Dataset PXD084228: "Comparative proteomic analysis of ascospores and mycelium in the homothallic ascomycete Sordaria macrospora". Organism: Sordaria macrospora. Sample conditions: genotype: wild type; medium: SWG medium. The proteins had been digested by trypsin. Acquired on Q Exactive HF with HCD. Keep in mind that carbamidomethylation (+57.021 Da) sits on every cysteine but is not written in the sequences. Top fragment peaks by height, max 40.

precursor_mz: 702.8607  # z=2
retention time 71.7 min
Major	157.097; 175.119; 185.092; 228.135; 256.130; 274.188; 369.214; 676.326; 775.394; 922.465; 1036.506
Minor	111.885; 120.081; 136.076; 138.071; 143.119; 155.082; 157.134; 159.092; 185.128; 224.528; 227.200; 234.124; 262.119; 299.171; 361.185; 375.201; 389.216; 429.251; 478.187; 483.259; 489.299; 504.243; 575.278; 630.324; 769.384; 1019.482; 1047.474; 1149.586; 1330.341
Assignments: 120.081: imm(F); 157.097: a2; 157.134: internal-AI-CO; 175.119: y1; 185.092: b2; 185.128: internal-AI; 228.135: a3; 234.124: internal-NF-CO; 256.130: b3; 262.119: internal-NF; 274.188: y2; 299.171: internal-AIN; 361.185: internal-NFV; 369.214: b4; 375.201: internal-INF; 389.216: y3; 483.259: b5; 504.243: y4; 575.278: y5; 630.324: b6; 676.326: y6; 775.394: y7; 922.465: y8; 1019.482: y9-NH3; 1036.506: y9; 1149.586: y10
ID: [Formyl]-GVAINFVTADDVR
Probability correct: 0.90
Not ruled out: none
Modifications: formylation on the N-terminus
Formula: C61H97N17O21
Precursor error: +1.7 ppm
Share of listed intensity explained: 94%
Backbone bonds with an ion: 11 of 12
Protein: ATP-dependent RNA helicase eIF4A (SMACR_00367, A0A8S8ZRD4)
Taxon: Sordaria macrospora
Observed mass: 1403.707 Da